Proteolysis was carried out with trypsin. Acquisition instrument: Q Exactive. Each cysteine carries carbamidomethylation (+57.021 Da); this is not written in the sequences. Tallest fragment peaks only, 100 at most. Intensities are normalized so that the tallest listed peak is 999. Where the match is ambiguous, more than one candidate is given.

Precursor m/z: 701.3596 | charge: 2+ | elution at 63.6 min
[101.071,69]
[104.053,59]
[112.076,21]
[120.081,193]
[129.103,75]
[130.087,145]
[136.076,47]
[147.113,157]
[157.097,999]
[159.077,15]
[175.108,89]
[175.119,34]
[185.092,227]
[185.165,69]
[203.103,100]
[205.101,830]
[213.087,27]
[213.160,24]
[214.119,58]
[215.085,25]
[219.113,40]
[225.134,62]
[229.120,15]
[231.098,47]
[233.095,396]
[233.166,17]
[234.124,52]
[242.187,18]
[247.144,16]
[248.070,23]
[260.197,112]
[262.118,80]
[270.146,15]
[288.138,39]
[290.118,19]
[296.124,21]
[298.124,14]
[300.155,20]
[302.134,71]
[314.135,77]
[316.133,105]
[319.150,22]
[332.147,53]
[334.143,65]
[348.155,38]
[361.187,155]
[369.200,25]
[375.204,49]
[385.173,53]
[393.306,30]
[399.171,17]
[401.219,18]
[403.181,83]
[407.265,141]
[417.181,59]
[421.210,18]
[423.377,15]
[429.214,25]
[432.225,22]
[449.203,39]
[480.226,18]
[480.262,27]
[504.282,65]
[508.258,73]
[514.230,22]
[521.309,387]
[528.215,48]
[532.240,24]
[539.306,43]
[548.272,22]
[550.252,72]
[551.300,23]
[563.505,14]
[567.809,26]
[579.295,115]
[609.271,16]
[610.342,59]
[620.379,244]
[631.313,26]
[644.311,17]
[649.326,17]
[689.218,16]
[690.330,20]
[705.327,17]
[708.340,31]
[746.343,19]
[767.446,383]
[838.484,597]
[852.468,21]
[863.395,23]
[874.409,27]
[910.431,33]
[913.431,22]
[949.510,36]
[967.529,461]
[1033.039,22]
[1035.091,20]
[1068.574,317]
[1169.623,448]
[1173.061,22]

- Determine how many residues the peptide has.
  Its length is 12 residues.

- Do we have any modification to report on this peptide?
  No, nothing to report.

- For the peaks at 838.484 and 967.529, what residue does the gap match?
  Difference 129.045, in line with glutamate (E) (residue mass 129.043).

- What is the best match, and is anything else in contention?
  TMTTEAFVNFIK
Chance of being right: 0.99

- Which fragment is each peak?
  205.10 a2 | 838.48 y7 | 967.53 y8 | 1169.62 y10 | 233.10 b2 | 521.31 y4 | 767.45 y6 | 1068.57 y9 | 620.38 y5 | 185.09 internal TT-H2O | 120.08 imm F | 147.11 y1 | 361.19 internal FVN | 130.09 y1-NH3 | 407.27 y3 | 260.20 y2 | 316.13 b3-H2O | 203.10 internal TT | 175.11 internal TT-CO | 403.18 internal TTEA | 262.12 internal NF | 314.14 internal TTE-H2O | 129.10 y1-H2O | 508.26 internal FVNF | 302.13 internal TEA | 334.14 b3 | 504.28 y4-NH3 | 417.18 b4-H2O | 104.05 imm M | 214.12 internal VN | 332.15 internal TTE | 234.12 internal NF-CO | 375.20 internal NFI | 231.10 internal TE | 219.11 internal AF | 449.20 internal TEAF | 348.16 internal EAF | 949.51 y8-H2O | 213.09 internal TE-H2O | 215.09 b2-H2O | 863.40 b8-H2O | 432.23 internal AFVN | 242.19 y2-H2O | 247.14 internal FV
Another precursor seems to contribute: LVLDALVDKNHGVIQSMDEIAAVGHR, charge 4, m/z 700.88; its peaks: 175.12 y1 | 213.16 b2 | 369.20 y3 | 539.31 y5 | 610.34 y6 | 852.47 y8